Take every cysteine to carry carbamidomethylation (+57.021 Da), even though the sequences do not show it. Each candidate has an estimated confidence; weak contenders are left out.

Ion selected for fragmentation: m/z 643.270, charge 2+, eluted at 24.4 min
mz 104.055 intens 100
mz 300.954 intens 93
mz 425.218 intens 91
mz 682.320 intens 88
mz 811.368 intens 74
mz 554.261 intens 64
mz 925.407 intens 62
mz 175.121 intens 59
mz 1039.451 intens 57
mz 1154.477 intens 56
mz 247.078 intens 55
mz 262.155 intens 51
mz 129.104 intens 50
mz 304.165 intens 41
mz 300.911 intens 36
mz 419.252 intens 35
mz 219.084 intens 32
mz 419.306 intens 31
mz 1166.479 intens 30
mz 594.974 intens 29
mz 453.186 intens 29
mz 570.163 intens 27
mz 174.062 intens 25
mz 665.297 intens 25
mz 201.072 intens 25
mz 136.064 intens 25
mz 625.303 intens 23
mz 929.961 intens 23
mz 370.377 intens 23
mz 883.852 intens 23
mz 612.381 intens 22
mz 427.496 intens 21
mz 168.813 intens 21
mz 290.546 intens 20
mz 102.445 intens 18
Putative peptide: MDNNEQEYSR
Probability: 0.99
Molecular formula: C50H76N16O22S | Theoretical neutral mass: 1284.5041 Da | Explained intensity: 55% | Bonds covered: 9 of 9 | From protein: Ribonuclease G (BTBSAS_190012, A0A1D2LAE1) | Precursor neutral mass: 1284.525 Da | Residues the ladder does not order: none
Ions assigned:
| m/z | ion |
|---|---|
| 104.055 | M immonium |
| 425.218 | y3 |
| 682.320 | y5 |
| 811.368 | y6 |
| 554.261 | y4 |
| 925.407 | y7 |
| 175.121 | y1 |
| 1039.451 | y8 |
| 1154.477 | y9 |
| 247.078 | b2 |
| 262.155 | y2 |
| 219.084 | a2 |
| 665.297 | y5-NH3 |

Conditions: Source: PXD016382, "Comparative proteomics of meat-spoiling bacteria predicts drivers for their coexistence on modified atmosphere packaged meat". Recorded for this sample: material: bacterial cells; medium: meat simulation medium; time: exponential growth phase. Digestion protease: trypsin. Acquisition details: instrument Q Exactive HF-X, fragmentation HCD.